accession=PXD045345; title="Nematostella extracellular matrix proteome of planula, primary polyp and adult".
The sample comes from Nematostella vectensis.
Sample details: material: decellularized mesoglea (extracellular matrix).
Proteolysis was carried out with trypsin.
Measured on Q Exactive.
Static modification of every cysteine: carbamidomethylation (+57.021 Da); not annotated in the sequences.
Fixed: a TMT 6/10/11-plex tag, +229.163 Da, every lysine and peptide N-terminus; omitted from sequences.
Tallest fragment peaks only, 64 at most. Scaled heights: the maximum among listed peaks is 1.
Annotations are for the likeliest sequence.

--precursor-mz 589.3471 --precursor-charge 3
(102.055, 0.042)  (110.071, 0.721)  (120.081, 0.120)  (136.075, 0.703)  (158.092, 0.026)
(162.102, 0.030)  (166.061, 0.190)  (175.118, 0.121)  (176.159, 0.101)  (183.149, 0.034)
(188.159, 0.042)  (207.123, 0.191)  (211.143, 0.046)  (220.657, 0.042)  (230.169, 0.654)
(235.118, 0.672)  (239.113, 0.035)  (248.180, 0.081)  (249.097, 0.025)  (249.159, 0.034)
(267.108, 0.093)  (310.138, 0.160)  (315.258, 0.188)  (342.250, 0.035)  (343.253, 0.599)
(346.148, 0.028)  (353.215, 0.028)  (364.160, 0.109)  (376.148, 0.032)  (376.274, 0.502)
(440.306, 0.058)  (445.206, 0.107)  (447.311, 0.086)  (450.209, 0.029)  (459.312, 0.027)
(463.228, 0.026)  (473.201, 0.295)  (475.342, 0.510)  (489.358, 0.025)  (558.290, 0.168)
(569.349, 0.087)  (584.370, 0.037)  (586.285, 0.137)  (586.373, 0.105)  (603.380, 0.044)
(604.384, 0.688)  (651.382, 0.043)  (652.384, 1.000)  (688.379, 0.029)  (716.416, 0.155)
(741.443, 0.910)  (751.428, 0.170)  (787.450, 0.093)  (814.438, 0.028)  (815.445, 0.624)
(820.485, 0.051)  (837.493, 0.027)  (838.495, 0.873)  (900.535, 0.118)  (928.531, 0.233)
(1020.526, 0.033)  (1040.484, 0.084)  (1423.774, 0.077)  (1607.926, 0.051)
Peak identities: 376.274: y1, 475.342: y2, 604.384: y3, 741.443: y4, 838.495: y5, 1423.774: y10, 343.253: b1, 440.306: b2, 652.384: b4, 815.445: b5, 928.531: b6, 586.373: y3-18, 820.485: y5-18, 315.258: a1, 787.450: a5, 900.535: a6, 183.149: IP-28 internal, 207.123: PH-28 internal, 211.143: IP internal, 235.118: PH internal, 239.113: HE-28 internal, 249.097: HE-18 internal, 267.108: HE internal, 310.138: PPD internal, 346.148: PHE-18 internal, 364.160: PHE internal, 376.148: PDY internal, 463.228: PHEV internal, 473.201: PPDY internal, 586.285: PPDYI internal, 102.055: E immonium, 110.071: H immonium, 136.075: Y immonium, 230.169: tag ion
Interpretation: LPPDYIPHEVK, near certain
PTMs: only the fixed ones; Formula: C78[13C]8H134N16[15N]2O21; Share of listed intensity explained: 84%; Cleavages seen: 9 of 10; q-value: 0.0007; Protein match: Uncharacterized protein (NEMVEDRAFT_v1g135062, A7SWB2); Organism: Nematostella vectensis